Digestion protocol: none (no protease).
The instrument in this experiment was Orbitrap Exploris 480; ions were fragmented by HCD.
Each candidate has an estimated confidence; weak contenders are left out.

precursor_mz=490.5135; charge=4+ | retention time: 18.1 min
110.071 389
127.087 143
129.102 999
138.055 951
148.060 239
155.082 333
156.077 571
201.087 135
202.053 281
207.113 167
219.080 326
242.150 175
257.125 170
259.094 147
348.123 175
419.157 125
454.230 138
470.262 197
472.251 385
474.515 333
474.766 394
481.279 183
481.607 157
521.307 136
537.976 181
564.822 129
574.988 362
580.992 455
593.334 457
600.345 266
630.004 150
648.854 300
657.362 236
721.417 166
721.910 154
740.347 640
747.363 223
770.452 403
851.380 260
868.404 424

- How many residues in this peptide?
  19 residues.

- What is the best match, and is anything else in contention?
  AM[Oxidation]EAVKQGSATVGLKSKTH
Reliability: confident

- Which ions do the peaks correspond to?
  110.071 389 H immonium
127.087 143 ?
129.102 999 ?
138.055 951 ?
148.060 239 ?
155.082 333 b2-CH4SO
156.077 571 y1
201.087 135 EA internal
202.053 281 ?
207.113 167 ?
219.080 326 b2
242.150 175 ?
257.125 170 y2
259.094 147 ?
348.123 175 b3
419.157 125 b4
454.230 138 b5-CH4SO
470.262 197 ?
472.251 385 y4
474.515 333 precursor-CH4SO 4+
474.766 394 precursor-CH4SO 4+ M+1
481.279 183 y14 3+
481.607 157 ?
521.307 136 y10 2+
537.976 181 y16 3+
564.822 129 y11 2+
574.988 362 ?
580.992 455 y17 3+
593.334 457 y12 2+
600.345 266 y5
630.004 150 y18 3+
648.854 300 y13-NH3 2+
657.362 236 y13 2+
721.417 166 ?
721.910 154 ?
740.347 640 ?
747.363 223 ?
770.452 403 y7
851.380 260 ?
868.404 424 ?

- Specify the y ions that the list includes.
  y1, y2, y4, y5, y7, y10, y11, y12, y13, y14, y16, y17 and y18.

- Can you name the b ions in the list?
  b2, b3 and b4.

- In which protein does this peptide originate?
  Proteasome subunit alpha type-1 (PSMA1, P25786, Homo sapiens), residues 25 to 43.

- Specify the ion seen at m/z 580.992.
  The peak at m/z 580.992 is y17 3+: the last 17 residues (EAVKQGSATVGLKSKTH), charge 3+.